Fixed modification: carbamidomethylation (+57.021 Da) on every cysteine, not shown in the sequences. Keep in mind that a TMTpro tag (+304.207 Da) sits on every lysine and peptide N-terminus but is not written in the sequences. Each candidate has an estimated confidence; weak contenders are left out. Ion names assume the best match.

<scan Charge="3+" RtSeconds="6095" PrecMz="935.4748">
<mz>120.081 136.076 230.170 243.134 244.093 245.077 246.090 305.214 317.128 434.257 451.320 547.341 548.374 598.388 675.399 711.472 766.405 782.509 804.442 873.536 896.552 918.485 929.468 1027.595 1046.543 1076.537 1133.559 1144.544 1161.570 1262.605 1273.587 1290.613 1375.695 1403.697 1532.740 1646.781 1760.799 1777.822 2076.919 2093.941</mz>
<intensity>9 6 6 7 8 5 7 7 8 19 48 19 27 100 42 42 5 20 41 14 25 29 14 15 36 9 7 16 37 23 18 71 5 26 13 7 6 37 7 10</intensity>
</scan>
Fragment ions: y1 +K at 451.320, y2 +F at 598.388, y3 +I at 711.472, y4 +A at 782.509, y5 +N at 896.552, y6 +M at 1027.595, b1 +E at 434.257, b2 +L at 547.341, b3 +Q at 675.399, b4 +E at 804.442, b5 +N at 918.485, b6 +Q at 1046.543, b7 +D at 1161.570, b8 +E at 1290.613, b9 +I at 1403.697, b10 +E at 1532.740, b11 +N at 1646.781, b12 +M at 1777.822, b15 +MNA at 2093.941, b7-NH3 at 1144.544, b8-NH3 at 1273.587, b12-NH3 at 1760.799, b15-NH3 at 2076.919, a9 at 1375.695, p-H2O+++ at 929.468, internal EI at 243.134, internal EN at 244.093, internal DE at 245.077, internal NM at 246.090, internal MNA at 317.128, F immonium at 120.081, tag ion at 305.214
Best candidate: ELQENQDEIENMMNAIFK
Estimated probability: 99%
Runners-up: nothing close
Mods: only the fixed ones
Elemental formula: C108[13C]14H196N26[15N]4O40S2
Calculated mass: 2803.4018 Da
Precursor error: +0.3 ppm
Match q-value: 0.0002
Observed mass: 2803.403 Da
Order taken from the database: none

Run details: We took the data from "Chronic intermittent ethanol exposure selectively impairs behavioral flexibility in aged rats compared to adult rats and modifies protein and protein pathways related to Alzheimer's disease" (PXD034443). Sample species: Rattus norvegicus. Recorded for this sample: material: hippocampus; time: young adult (8 weeks old at start); tmt mix: ethanol gavage and water gavage rats; fraction: 23. The protein sample was treated with trypsin for digestion. For these measurements the instrument was Q Exactive HF.